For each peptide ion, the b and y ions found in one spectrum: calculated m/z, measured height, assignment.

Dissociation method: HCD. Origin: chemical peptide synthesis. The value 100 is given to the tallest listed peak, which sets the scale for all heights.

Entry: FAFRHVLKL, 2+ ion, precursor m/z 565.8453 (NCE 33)
132.102	10	y1
219.113	7	b2
260.197	55	y2
330.174	10	b5 2+
373.281	11	y3
379.708	25	b6 2+
436.250	8	b7 2+
456.793	5	y7 2+
492.311	5	y8 2+
500.298	21	b8 2+
522.282	17	b4
659.341	39	b5
758.410	62	b6
871.494	100	b7
912.578	13	y7
983.615	6	y8

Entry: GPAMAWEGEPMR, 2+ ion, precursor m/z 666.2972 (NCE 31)
155.081	32	b2
175.119	8	y1
226.119	67	b3
306.159	1	y2
357.159	10	b4
403.212	36	y3
428.196	11	b5
452.703	1	y7 2+
532.255	5	y4
553.742	1	y9 2+
589.276	53	y5
614.276	6	b6
637.786	4	y11 2+
718.319	48	y6
743.318	4	b7
800.340	1	b8
904.398	100	y7
929.382	1	b9
975.435	98	y8
1106.476	37	y9
1177.513	24	y10

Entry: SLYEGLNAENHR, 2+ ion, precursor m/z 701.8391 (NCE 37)
175.119	45	y1
201.123	56	b2
312.178	19	y2
364.187	13	b3
370.675	6	y6 2+
426.221	33	y3
427.217	5	y7 2+
455.728	8	y8 2+
493.229	2	b4
520.249	5	y9 2+
550.251	2	b5
555.263	24	y4
601.781	6	y10 2+
626.300	37	y5
658.323	1	y11 2+
740.343	67	y6
853.427	20	y7
910.449	100	y8
1039.492	50	y9
1202.555	31	y10

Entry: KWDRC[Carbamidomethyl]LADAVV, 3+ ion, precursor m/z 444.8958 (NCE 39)
118.086	100	y1
158.094	1	b2 2+
217.155	4	y2
315.182	2	b2
373.674	7	b5 2+
430.208	16	b3
430.216	16	b6 2+
452.239	11	y8 2+
465.734	18	b7 2+
474.256	1	y5
509.753	3	y9 2+
523.248	46	b8 2+
558.766	5	b9 2+
586.310	6	b4
746.340	3	b5
859.424	3	b6
903.472	2	y8
930.461	6	b7
1045.488	46	b8
1116.526	7	b9

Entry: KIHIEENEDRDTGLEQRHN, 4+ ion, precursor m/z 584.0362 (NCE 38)
127.087	5	b3 3+
133.061	100	y1
242.186	8	b2
270.120	13	y2
277.643	12	y4 2+
342.165	7	y5 2+
379.245	13	b3
426.221	8	y3
554.279	34	y4
613.305	8	y10 2+
652.300	7	y16 3+
670.819	13	y11 2+
683.322	26	y5
697.986	18	y17 3+
769.366	19	b13 2+
792.362	18	y13 2+
856.883	24	y14 2+
921.404	44	y15 2+
977.946	19	y16 2+

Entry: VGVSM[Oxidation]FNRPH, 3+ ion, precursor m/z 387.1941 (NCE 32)
156.077	18	y1
157.097	37	b2
253.130	26	y2
256.166	1	b3
335.675	9	y5 2+
409.192	10	y6 2+
409.231	8	y3
452.708	36	y7 2+
490.233	4	b5
502.243	3	y8 2+
502.753	1	b9 2+
523.274	48	y4
530.753	6	y9 2+
670.342	100	y5
817.377	8	y6
904.409	21	y7

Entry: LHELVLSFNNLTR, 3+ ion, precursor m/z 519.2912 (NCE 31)
175.119	72	y1
251.150	43	b2
276.167	26	y2
380.193	31	b3
382.706	15	y6 2+
389.251	31	y3
493.277	45	b4
503.294	45	y4
592.345	100	b5
617.337	99	y5
705.429	24	b6
764.405	20	y6
792.461	17	b7
851.437	33	y7

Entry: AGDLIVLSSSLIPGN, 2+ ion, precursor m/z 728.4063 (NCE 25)
133.061	2	y1
190.082	2	y2
244.093	1	b3
287.135	100	y3
357.177	3	b4
400.219	3	y4
470.261	5	b5
569.329	6	b6
682.413	7	b7
769.445	4	b8
774.399	1	y8
856.477	3	b9
887.483	1	y9
943.509	2	b10
986.552	1	y10
1056.594	5	b11
1169.678	9	b12

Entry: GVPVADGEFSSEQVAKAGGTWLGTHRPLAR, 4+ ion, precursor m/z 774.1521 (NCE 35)
157.097	8	b2
175.119	26	y1
254.150	18	b3
353.218	5	b4
375.230	4	y6 2+
454.265	4	y8 2+
456.293	12	y4
540.974	5	y15 3+
603.846	3	y10 2+
640.362	8	y18 3+
682.881	11	y12 2+
683.376	8	y19 3+
711.392	56	y13 2+
712.387	21	y20 3+
741.398	28	y21 3+
746.910	87	y14 2+
790.421	31	y22 3+
801.394	4	b16 2+
810.958	43	y15 2+
833.435	9	y23 3+
846.476	100	y16 2+
852.442	35	y24 3+
890.784	38	y25 3+
896.010	41	y17 2+
914.463	81	y26 3+
947.486	13	y27 3+
960.040	31	y18 2+
1024.561	15	y19 2+
1068.077	31	y20 2+
1111.593	34	y21 2+
1185.127	18	y22 2+
1249.649	6	y23 2+
1278.159	7	y24 2+
1371.191	6	y26 2+

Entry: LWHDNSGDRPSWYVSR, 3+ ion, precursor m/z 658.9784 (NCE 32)
175.119	13	y1
262.151	3	y2
300.171	9	b2
361.219	2	y3
437.230	13	b3
447.727	2	y7 2+
524.283	5	y4
525.778	23	y8 2+
541.244	2	b9 2+
552.257	3	b4
583.291	1	y9 2+
611.802	6	y10 2+
655.318	11	y11 2+
710.362	3	y5
712.339	61	y12 2+
726.326	1	b12 2+
753.331	2	b6
769.853	100	y13 2+
797.394	2	y6
810.353	1	b7
838.382	96	y14 2+
857.392	2	b14 2+
894.447	18	y7
925.380	1	b8
931.422	8	y15 2+
1050.548	2	y8

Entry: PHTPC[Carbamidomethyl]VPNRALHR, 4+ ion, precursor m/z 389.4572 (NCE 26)
175.119	8	y1
235.119	10	b2
288.503	6	y7 3+
297.129	7	b5 2+
312.178	1	y2
326.704	1	y5 2+
336.167	4	b3
383.725	4	y6 2+
407.221	2	y10 3+
425.262	1	y3
432.252	100	y7 2+
440.903	1	y11 3+
481.786	8	y8 2+
496.299	1	y4
561.801	3	y9 2+
593.250	12	b5
610.327	1	y10 2+

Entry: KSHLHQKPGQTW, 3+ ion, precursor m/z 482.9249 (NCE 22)
205.097	44	y1
216.134	3	b2
302.172	20	b5 2+
306.145	27	y2
353.193	3	b3
366.201	6	b6 2+
422.719	5	y7 2+
430.248	10	b7 2+
466.277	6	b4
491.249	8	y8 2+
507.286	4	b9 2+
547.791	5	y9 2+
571.315	47	b10 2+
588.278	15	y5
603.336	7	b5
616.320	11	y10 2+
621.839	100	b11 2+
659.836	70	y11 2+
716.373	7	y6
844.431	8	y7